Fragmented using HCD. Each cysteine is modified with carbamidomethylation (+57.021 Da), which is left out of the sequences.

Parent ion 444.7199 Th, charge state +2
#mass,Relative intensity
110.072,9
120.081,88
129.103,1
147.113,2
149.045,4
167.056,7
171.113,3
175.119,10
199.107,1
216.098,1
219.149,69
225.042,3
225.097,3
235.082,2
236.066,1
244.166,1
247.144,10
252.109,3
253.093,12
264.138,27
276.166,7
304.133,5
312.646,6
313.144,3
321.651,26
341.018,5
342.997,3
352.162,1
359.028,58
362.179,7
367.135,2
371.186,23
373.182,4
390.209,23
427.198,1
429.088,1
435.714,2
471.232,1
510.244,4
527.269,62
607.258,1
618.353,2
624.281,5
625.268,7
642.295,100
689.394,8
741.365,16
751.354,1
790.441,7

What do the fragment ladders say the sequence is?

Since the precursor at m/z 444.7199 has charge 2+, its neutral mass is 887.425 Da.

Reading the y ions from the C-terminus, with water plus a proton (19.018) as the start:
y1 175.119: +156.101 = R
y2 276.166: +101.047 = T
y3 390.209: +114.043 = N
y4 527.269: +137.060 = H
y5 642.295: +115.026 = possibly D
y6 741.365: +99.070 = V
Delta mass, final y ion to intact peptide (MH+): 147.07 = F

Sequence with mass gaps: FV[115.026]HNTR.

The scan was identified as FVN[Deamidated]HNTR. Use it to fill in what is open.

N[Deamidated] accounts for the 115.026 gap (calc. 115.027).
Whole peptide: calculated 887.425 Da, measured 887.425.

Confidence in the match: near certain
Annotation: {"immonium H": 110.072, "immonium F": 120.081, "y1": 175.119, "int NT": 216.098, "a2": 219.149, "int N[Deamidated]H-CO": 225.097, "b2": 247.144, "int HN": 252.109, "int N[Deamidated]H": 253.093, "y4(2+)": 264.138, "y2": 276.166, "y5-H2O(2+)": 312.646, "y5(2+)": 321.651, "int VN[Deamidated]H": 352.162, "y6-H2O(2+)": 362.179, "int N[Deamidated]HN": 367.135, "y6(2+)": 371.186, "y3-NH3": 373.182, "y3": 390.209, "p-H2O(2+)": 435.714, "y4-NH3": 510.244, "y4": 527.269, "y5-H2O": 624.281, "y5-NH3": 625.268, "y5": 642.295, "y6": 741.365}